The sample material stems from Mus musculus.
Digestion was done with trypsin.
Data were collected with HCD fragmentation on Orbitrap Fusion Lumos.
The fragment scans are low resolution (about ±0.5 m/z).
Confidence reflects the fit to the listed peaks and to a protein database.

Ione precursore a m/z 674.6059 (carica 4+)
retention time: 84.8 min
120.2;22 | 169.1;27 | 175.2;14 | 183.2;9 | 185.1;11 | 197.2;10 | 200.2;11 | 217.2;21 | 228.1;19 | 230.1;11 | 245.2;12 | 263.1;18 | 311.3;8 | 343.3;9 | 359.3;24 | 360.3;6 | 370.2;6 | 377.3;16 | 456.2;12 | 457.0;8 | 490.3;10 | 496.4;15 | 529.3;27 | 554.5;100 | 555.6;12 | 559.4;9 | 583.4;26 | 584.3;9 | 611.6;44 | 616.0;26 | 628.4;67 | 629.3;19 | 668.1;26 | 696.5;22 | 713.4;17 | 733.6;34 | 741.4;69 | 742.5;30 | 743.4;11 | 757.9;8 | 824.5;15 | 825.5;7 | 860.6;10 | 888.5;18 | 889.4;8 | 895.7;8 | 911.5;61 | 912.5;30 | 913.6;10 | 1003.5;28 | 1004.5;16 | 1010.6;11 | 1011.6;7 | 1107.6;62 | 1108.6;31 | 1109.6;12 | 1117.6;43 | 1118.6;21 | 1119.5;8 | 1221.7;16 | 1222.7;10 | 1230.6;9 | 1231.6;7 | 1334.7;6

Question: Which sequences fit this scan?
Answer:
  NREEVIFDNLMLNPVSQLSHAIR 99%

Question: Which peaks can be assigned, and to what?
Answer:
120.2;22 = imm. F | 169.1;27 = unassigned | 175.2;14 = y1 | 183.2;9 = unassigned | 185.1;11 = unassigned | 197.2;10 = unassigned | 200.2;11 = unassigned | 217.2;21 = unassigned | 228.1;19 = unassigned | 230.1;11 = unassigned | 245.2;12 = unassigned | 263.1;18 = unassigned | 311.3;8 = unassigned | 343.3;9 = unassigned | 359.3;24 = y3 | 360.3;6 = y3 iso1 | 370.2;6 = unassigned | 377.3;16 = unassigned | 456.2;12 = y8 2+ | 457.0;8 = unassigned | 490.3;10 = unassigned | 496.4;15 = y4 | 529.3;27 = b4 | 554.5;100 = y10 2+ | 555.6;12 = unassigned | 559.4;9 = unassigned | 583.4;26 = y5 | 584.3;9 = y5 iso1 | 611.6;44 = y11 2+ | 616.0;26 = b10 2+ | 628.4;67 = b5 | 629.3;19 = b5 iso1 | 668.1;26 = y12 2+ | 696.5;22 = y6 | 713.4;17 = a6 | 733.6;34 = y13 2+ | 741.4;69 = b6 | 742.5;30 = b6 iso1 | 743.4;11 = unassigned | 757.9;8 = unassigned | 824.5;15 = y7 | 825.5;7 = y7 iso1 | 860.6;10 = unassigned | 888.5;18 = b7 | 889.4;8 = b7 iso1 | 895.7;8 = y16-H2O 2+ | 911.5;61 = y8 | 912.5;30 = y8 iso1 | 913.6;10 = unassigned | 1003.5;28 = b8 | 1004.5;16 = b8 iso1 | 1010.6;11 = y9 | 1011.6;7 = y9 iso1 | 1107.6;62 = y10 | 1108.6;31 = y10 iso1 | 1109.6;12 = unassigned | 1117.6;43 = b9 | 1118.6;21 = b9 iso1 | 1119.5;8 = unassigned | 1221.7;16 = y11 | 1222.7;10 = y11 iso1 | 1230.6;9 = b10 | 1231.6;7 = b10 iso1 | 1334.7;6 = y12

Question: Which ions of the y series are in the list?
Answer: y1, y3, y4, y5, y6, y7, y8, y9, y10, y11, y12 and y13.

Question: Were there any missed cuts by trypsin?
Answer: Missed after R2; count 1.

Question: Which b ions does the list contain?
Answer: b4, b5, b6, b7, b8, b9 and b10.

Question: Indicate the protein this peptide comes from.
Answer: Centrosomal protein of 170 kDa protein B (Cep170b, Q80U49), residues 1411 to 1433.